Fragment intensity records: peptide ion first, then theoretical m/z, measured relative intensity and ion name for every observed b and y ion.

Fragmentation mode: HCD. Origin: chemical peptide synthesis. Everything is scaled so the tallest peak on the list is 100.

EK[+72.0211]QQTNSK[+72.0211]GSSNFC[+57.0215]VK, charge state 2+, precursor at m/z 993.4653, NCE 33
147.113, 43 (y1+); 246.181, 21 (y2+); 330.166, 100 (b2+); 458.225, 45 (b3+);
870.878, 18 (b14++); 898.409, 44 (y8+)

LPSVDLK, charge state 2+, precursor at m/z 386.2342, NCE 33
147.113, 49 (y1+); 211.144, 8 (b2+); 260.197, 100 (y2+); 298.176, 2 (b3+);
329.692, 28 (y6++); 375.224, 28 (y3+); 474.292, 15 (y4+); 512.271, 13 (b5+);
561.324, 77 (y5+); 658.377, 41 (y6+)

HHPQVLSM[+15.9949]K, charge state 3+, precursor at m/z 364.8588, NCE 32
138.066, 5 (b2++); 147.113, 23 (y1+); 247.636, 6 (y4++); 250.622, 26 (b4++);
275.125, 100 (b2+); 294.148, 6 (y2+); 300.156, 15 (b5++); 356.698, 5 (b6++);
361.199, 1 (y6++); 372.178, 2 (b3+); 381.180, 25 (y3+); 400.214, 3 (b7++);
409.726, 21 (y7++); 478.255, 2 (y8++); 494.264, 30 (y4+); 500.236, 32 (b4+);
593.333, 18 (y5+); 599.305, 9 (b5+); 712.389, 1 (b6+); 721.391, 6 (y6+);
818.444, 1 (y7+)

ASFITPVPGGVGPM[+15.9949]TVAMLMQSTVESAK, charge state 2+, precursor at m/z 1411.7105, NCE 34
147.113, 20 (y1+); 218.150, 36 (y2+); 305.182, 42 (y3+); 306.145, 50 (b3+);
520.277, 48 (b5+); 533.293, 31 (y5+); 721.373, 35 (y7+); 980.472, 72 (y9+);
1054.015, 100 (y21++); 1224.596, 28 (y11+); 1295.633, 71 (y12+); 1796.859, 28 (y17+)

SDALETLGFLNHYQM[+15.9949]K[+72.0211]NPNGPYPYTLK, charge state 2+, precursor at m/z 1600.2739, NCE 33
147.113, 10 (y1+); 203.066, 7 (b2+); 260.197, 4 (y2+); 274.103, 26 (b3+);
361.245, 21 (y3+); 387.187, 10 (b4+); 516.230, 6 (b5+); 524.308, 4 (y4+);
617.278, 8 (b6+); 621.361, 100 (y5+); 784.424, 7 (y6+); 787.383, 7 (b8+);
881.477, 15 (y7+); 938.498, 29 (y8+); 1052.541, 5 (y9+); 1133.552, 7 (y18++);
1149.594, 52 (y10+); 1263.637, 12 (y11+); 1298.638, 12 (b12+); 1461.701, 7 (b13+);
1589.759, 7 (b14+)

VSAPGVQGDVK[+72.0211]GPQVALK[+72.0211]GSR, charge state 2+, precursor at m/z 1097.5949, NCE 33
175.119, 74 (y1+); 258.145, 35 (b3+); 319.172, 15 (y3+); 519.289, 17 (y4+);
703.410, 44 (y6+); 969.026, 44 (y18++); 1027.589, 43 (y9+); 1084.611, 100 (y10+);
1284.727, 64 (y11+); 1383.795, 36 (y12+); 1555.844, 68 (y14+); 1683.902, 16 (y15+)

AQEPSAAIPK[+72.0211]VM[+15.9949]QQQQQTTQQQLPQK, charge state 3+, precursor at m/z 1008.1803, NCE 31
147.113, 6 (y1+); 200.103, 18 (b2+); 275.171, 7 (y2+); 329.146, 10 (b3+);
372.224, 100 (y3+); 426.198, 2 (b4+); 485.308, 8 (y4+); 584.267, 4 (b6+);
600.323, 3 (y10++); 613.367, 5 (y5+); 655.305, 28 (b7+); 741.425, 8 (y6+);
768.389, 57 (b8+); 848.422, 1 (b15++); 856.440, 6 (y14++); 869.484, 4 (y7+);
929.957, 4 (y15++); 970.532, 7 (y8+); 1065.557, 1 (b10+); 1071.579, 16 (y9+);
1128.076, 58 (y18++); 1164.626, 1 (b11+); 1184.618, 5 (y19++); 1199.638, 3 (y10+);
1220.137, 1 (y20++); 1269.616, 1 (b22++); 1311.661, 3 (b12+); 1327.696, 8 (y11+);
1347.698, 8 (y23++); 1438.714, 1 (b25++); 1439.720, 2 (b13+); 1455.755, 5 (y12+);
1567.778, 1 (b14+); 1583.814, 1 (y13+); 1858.908, 2 (y15+)

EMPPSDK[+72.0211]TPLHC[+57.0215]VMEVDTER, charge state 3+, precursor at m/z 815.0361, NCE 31
175.119, 100 (y1+); 261.090, 21 (b2+); 405.209, 40 (y3+); 429.189, 5 (b7++);
440.197, 8 (y7++); 528.239, 6 (b9++); 542.228, 7 (b5+); 619.305, 26 (y5+);
653.311, 13 (b11++); 733.326, 4 (b12++); 793.869, 7 (y13++); 879.388, 35 (y7+);
958.419, 7 (b8+); 978.456, 40 (y8+); 994.956, 9 (y16++); 1043.483, 2 (y17++);
1138.487, 13 (y9+); 1275.546, 2 (y10+); 1465.645, 1 (b12+)